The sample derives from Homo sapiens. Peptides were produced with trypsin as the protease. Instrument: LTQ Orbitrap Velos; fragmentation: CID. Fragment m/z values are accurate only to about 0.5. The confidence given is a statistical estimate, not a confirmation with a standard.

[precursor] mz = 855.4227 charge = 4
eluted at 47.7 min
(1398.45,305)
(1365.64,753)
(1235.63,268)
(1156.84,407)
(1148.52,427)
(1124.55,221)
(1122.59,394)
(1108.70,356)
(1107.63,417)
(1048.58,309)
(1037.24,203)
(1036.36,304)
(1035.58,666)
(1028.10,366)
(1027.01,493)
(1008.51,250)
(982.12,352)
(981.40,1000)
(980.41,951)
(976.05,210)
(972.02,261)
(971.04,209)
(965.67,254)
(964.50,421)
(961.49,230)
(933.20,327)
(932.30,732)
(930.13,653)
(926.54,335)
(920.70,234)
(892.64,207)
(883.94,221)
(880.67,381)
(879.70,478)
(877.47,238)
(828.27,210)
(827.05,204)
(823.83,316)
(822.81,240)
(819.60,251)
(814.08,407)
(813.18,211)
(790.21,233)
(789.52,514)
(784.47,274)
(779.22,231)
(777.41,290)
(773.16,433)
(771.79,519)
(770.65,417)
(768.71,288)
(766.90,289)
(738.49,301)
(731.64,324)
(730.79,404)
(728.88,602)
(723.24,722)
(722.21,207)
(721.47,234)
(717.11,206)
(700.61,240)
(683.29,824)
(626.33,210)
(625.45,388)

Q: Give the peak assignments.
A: 877.47 = y7, 964.50 = y8 +S, 1035.58 = y9 +A, 1122.59 = y10 +S, 1235.63 = y11 +L, 823.83 = y15 2+, 1156.84 = y21 2+, 771.79 = y21 3+, 625.45 = b6, 1107.63 = b10, 920.70 = y17-H2O 2+, 980.41 = y18 2+ or b18 2+, 626.33 = b6 iso1, 965.67 = y8 iso1, 1108.70 = b10 iso1

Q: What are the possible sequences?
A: LGGLHFPKEQPQQTVIADHSLSASHMETTMK
ID confidence: 99%
Could also be: nothing close

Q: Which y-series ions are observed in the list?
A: y7, y8, y9, y10, y11, y15 and y21.